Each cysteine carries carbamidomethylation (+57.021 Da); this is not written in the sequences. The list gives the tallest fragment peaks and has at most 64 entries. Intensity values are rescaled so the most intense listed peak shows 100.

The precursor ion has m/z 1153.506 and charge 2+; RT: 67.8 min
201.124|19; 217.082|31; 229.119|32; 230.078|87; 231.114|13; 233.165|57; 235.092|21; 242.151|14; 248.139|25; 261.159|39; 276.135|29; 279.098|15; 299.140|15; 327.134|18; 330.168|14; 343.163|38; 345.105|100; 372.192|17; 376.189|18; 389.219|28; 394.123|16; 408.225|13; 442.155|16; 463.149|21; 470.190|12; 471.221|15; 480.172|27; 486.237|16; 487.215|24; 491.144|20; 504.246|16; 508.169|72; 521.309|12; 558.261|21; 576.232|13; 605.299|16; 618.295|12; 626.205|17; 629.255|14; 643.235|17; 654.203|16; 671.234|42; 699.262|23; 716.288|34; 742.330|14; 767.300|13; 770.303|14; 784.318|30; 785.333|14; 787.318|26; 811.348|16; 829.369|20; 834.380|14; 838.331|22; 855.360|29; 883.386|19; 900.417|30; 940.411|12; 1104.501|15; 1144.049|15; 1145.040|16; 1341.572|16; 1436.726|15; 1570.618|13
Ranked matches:
1. NDDYYLASGDNINDIQFIDT 0.90
PTMs: none; Molecular formula: C100H144N24O39; Calculated monoisotopic mass: 2305.0023 Da; Protein: Arylphorin (LOC113516268, Q24995); Location: 317-336; Termini: one end was not made by the enzyme; Stretches of unproven order: N1-D2, S8-I12, N13-D14, I15-I18, D19-T20
Peaks accounted for:
201.124|19 unknown; 217.082|31 y2-H2O; 229.119|32 unknown; 230.078|87 b2; 231.114|13 unknown; 233.165|57 unknown; 235.092|21 y2; 242.151|14 unknown; 248.139|25 unknown; 261.159|39 unknown; 276.135|29 unknown; 279.098|15 unknown; 299.140|15 unknown; 327.134|18 unknown; 330.168|14 y3-H2O; 343.163|38 int(DNI); 345.105|100 b3; 372.192|17 unknown; 376.189|18 int(FID); 389.219|28 int(IQF); 394.123|16 int(DDY); 408.225|13 unknown; 442.155|16 unknown; 463.149|21 unknown; 470.190|12 unknown; 471.221|15 int(NDIQ); 480.172|27 a4; 486.237|16 unknown; 487.215|24 unknown; 491.144|20 b4-NH3; 504.246|16 int(DIQF); 508.169|72 b4; 521.309|12 unknown; 558.261|21 unknown; 576.232|13 unknown; 605.299|16 y5-H2O; 618.295|12 unknown; 626.205|17 unknown; 629.255|14 unknown; 643.235|17 a5; 654.203|16 b5-NH3; 671.234|42 b5; 699.262|23 unknown; 716.288|34 unknown; 742.330|14 unknown; 767.300|13 b6-NH3; 770.303|14 unknown; 784.318|30 b6; 785.333|14 unknown; 787.318|26 unknown; 811.348|16 unknown; 829.369|20 unknown; 834.380|14 y7-NH3; 838.331|22 b7-NH3; 855.360|29 b7; 883.386|19 unknown; 900.417|30 unknown; 940.411|12 unknown; 1104.501|15 unknown; 1144.049|15 unknown; 1145.040|16 unknown; 1341.572|16 b12; 1436.726|15 unknown; 1570.618|13 b14

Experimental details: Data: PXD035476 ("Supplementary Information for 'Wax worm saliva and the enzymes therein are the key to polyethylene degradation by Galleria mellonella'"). The sample was sourced from Galleria mellonella. Sample details: material: saliva; time: larva; medium: beeswax. The digesting enzyme was trypsin. Spectrometer: Q Exactive HF.